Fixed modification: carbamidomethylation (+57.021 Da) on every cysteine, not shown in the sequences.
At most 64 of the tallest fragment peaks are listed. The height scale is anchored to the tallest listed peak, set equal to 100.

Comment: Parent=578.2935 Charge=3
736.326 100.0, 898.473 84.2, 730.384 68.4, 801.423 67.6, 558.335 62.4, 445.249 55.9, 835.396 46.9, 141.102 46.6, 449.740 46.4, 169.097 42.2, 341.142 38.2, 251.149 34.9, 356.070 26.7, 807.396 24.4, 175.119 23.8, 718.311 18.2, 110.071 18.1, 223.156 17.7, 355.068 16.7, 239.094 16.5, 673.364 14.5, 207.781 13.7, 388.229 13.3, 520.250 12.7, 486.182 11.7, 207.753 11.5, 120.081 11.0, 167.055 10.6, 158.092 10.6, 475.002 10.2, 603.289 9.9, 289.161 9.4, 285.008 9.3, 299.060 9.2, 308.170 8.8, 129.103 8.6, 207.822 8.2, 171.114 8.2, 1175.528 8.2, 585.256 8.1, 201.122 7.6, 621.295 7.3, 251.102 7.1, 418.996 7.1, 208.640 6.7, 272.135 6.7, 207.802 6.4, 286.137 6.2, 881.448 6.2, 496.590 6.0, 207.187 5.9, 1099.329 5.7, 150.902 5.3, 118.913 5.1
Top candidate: HLGPDTDVPAGDIGVGGR [near certain]
Modified residues: none
Elemental formula: C73H117N23O26
Calculated mass: 1731.8540 Da
Share of listed intensity explained: 80%
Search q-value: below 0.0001
Observed mass: 1731.859 Da
Order taken from the database: H1-L2, P4-D5
Fragment ions:
736.326 100.0 b7, 898.473 84.2 y10, 730.384 68.4 y8, 801.423 67.6 y9, 558.335 62.4 y6, 445.249 55.9 y5, 835.396 46.9 b8, 141.102 46.6 int(PA-CO), 449.740 46.4 y10++, 169.097 42.2 int(PA), 341.142 38.2 int(PAGD), 251.149 34.9 b2, 356.070 26.7 none, 807.396 24.4 a8, 175.119 23.8 y1, 718.311 18.2 b7-H2O, 110.071 18.1 H immonium, 223.156 17.7 a2, 355.068 16.7 none, 239.094 16.5 none, 673.364 14.5 y7, 207.781 13.7 none, 388.229 13.3 y4, 520.250 12.7 b5, 486.182 11.7 none, 207.753 11.5 none, 120.081 11.0 none, 167.055 10.6 none, 158.092 10.6 y1-NH3, 475.002 10.2 none, 603.289 9.9 b6-H2O, 289.161 9.4 y3, 285.008 9.3 none, 299.060 9.2 none, 308.170 8.8 b3, 129.103 8.6 none, 207.822 8.2 none, 171.114 8.2 int(LG), 1175.528 8.2 b12, 585.256 8.1 none, 201.122 7.6 none, 621.295 7.3 b6, 251.102 7.1 none, 418.996 7.1 none, 208.640 6.7 none, 272.135 6.7 y3-NH3, 207.802 6.4 none, 286.137 6.2 int(GDI), 881.448 6.2 y10-NH3, 496.590 6.0 none, 207.187 5.9 none, 1099.329 5.7 none, 150.902 5.3 none, 118.913 5.1 none

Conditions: The sample was digested using trypsin. Precursors were fragmented using HCD; instrument: Q Exactive.